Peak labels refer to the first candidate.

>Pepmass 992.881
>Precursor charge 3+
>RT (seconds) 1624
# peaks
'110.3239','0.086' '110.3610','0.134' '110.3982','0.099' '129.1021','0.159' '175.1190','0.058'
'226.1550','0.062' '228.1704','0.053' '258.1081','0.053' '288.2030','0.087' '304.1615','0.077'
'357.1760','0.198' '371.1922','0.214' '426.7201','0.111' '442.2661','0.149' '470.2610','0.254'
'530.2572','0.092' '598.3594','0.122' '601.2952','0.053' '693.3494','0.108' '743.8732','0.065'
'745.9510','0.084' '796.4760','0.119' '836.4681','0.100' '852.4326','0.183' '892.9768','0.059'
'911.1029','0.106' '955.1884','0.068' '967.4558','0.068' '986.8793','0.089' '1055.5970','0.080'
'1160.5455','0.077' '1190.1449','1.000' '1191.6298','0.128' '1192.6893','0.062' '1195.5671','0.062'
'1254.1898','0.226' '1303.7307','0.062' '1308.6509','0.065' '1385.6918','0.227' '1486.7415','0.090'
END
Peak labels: 175.12 -> y1 | 226.16 -> internal-KP | 228.17 -> internal-VK | 258.11 -> internal-GAE | 304.16 -> y2 | 357.18 -> internal-GAEV | 371.19 -> b4 | 442.27 -> a5 | 470.26 -> b5 | 530.26 -> y4 | 598.36 -> b6 | 601.30 -> y5 | 693.35 -> y12(2+) | 743.87 -> y13(2+) | 745.95 -> b15(2+) | 796.48 -> b16(2+) | 892.98 -> y16(2+) | 955.19 -> y27(3+) | 986.88 -> precursor-18(3+) | 1055.60 -> y19(2+) | 1160.55 -> y10 | 1190.14 -> y22(2+) | 1192.69 -> b12 | 1254.19 -> y23(2+) | 1303.73 -> y24(2+) | 1385.69 -> y12 | 1486.74 -> y13
Possible peptides: {"IGAEVKPGDILVGKITPKSETELAPEER": "very likely"}
PTMs: none
Elemental formula: C131H222N34O44
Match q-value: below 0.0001
Precursor neutral mass: 2975.621 Da
Probably mixed in: FVPKGGPDGGDGGDGGSVILEVDPHTNDLR [z=3] - 288.20 -> y2 | 852.43 -> y7 | 967.46 -> y8 | 1195.57 -> y10 | 1308.65 -> y11

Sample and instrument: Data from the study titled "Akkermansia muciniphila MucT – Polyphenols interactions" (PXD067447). Sample origin: Akkermansia muciniphila ATCC BAA-835. Sample conditions: strain: MucT (ATCC BAA-835); material: cells; medium: basal medium; treatment: vehicle control; time: 21 h. The proteins were cleaved with trypsin. Acquisition: HCD on Orbitrap Exploris 480.